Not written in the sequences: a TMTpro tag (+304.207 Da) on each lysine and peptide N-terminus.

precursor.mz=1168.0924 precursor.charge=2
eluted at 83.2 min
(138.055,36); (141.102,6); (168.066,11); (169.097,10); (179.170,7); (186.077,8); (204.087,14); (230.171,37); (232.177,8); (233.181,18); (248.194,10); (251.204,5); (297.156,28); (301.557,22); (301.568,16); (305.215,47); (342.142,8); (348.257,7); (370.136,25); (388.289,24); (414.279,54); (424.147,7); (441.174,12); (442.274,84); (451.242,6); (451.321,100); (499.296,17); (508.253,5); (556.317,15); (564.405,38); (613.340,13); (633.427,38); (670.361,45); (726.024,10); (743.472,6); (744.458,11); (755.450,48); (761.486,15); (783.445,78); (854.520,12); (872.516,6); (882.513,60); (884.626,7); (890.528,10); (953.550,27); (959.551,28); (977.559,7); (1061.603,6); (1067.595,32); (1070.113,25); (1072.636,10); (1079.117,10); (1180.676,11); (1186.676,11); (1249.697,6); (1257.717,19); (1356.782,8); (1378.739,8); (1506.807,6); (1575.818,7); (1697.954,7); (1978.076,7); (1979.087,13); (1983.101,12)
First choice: HGGGGIVANLS[Phospho]EQS[Phospho]LK
Confidence: 99%
PTMs: phosphorylation on S11 and phosphorylation on S14 | Chemical formula: C82[13C]14H163N23[15N]4O35P2 | Error: +3.0 ppm | Bond coverage: 12 of 15 | Protein: Protein phosphatase 1 regulatory subunit 7 (Ppp1r7, Q3UM45) | Neutral mass: 2334.170 Da | Order not shown by the fragments: S11-S14
Matched peaks: 451.321 y1, 564.405 y2, 442.274 b1, 499.296 b2, 556.317 b3, 613.340 b4, 670.361 b5, 783.445 b6, 882.513 b7, 953.550 b8, 1067.595 b9, 1180.676 b10, 633.427 y3-98, 761.486 y4-98, 890.528 y5-98, 1249.697 b11-98, 1378.739 b12-98, 1506.807 b13-98, 414.279 a1, 755.450 a6, 854.520 a7, 305.215 cleaved tag

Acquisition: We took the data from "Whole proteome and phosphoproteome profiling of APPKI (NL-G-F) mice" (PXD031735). Organism(s): Mus musculus. Conditions of this sample: material: brain. Digestion protease: trypsin. Instrument: Q Exactive HF, HCD.